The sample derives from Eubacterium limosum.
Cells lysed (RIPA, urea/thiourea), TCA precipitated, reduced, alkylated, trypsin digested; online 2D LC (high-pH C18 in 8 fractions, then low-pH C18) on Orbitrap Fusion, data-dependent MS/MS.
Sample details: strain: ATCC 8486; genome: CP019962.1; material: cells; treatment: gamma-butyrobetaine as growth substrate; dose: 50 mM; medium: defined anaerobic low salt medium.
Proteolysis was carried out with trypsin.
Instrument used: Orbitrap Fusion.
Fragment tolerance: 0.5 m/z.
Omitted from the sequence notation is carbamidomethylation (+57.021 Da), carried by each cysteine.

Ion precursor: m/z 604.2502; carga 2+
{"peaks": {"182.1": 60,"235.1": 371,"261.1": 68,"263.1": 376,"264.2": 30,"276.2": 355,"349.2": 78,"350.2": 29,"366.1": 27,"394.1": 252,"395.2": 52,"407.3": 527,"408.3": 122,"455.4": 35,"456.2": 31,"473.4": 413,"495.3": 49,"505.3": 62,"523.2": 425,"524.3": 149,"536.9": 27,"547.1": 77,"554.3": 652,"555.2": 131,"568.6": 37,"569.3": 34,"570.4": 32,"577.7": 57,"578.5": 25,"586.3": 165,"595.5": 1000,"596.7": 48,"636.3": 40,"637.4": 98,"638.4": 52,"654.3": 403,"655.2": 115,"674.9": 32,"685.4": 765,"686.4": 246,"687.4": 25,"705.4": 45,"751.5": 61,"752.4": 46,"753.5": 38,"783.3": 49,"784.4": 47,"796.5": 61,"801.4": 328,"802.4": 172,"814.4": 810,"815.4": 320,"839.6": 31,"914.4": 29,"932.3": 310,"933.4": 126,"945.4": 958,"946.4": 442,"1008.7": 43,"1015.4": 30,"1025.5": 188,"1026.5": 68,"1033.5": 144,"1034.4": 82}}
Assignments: 235.1 is a2+, 263.1 is b2+, 276.2 is y2+, 394.1 is b3+, 395.2 is b3+ M+1, 407.3 is y3+, 408.3 is y3+ M+1, 473.4 is y7++, 495.3 is a4+, 505.3 is b4-H2O+, 523.2 is b4+, 524.3 is b4+ M+1, 554.3 is y4+, 555.2 is y4+ M+1, 595.5 is parent-H2O++, 636.3 is b5-H2O+, 654.3 is b5+, 655.2 is b5+ M+1, 685.4 is y5+, 686.4 is y5+ M+1, 783.3 is b6-H2O+, 801.4 is b6+, 802.4 is b6+ M+1, 814.4 is y6+, 815.4 is y6+ M+1, 914.4 is b7-H2O+, 932.3 is b7+, 933.4 is b7+ M+1, 945.4 is y7+, 946.4 is y7+ M+1, 1015.4 is b8-H2O+, 1033.5 is b8+, 1034.4 is b8+ M+1
Match: DFMEMFMTR
Conf.: near certain, 99%
Runners-up: none in contention
Formula: C52H78N12O15S3 | Precursor error: -1.1 ppm | Observed mass: 1206.486 Da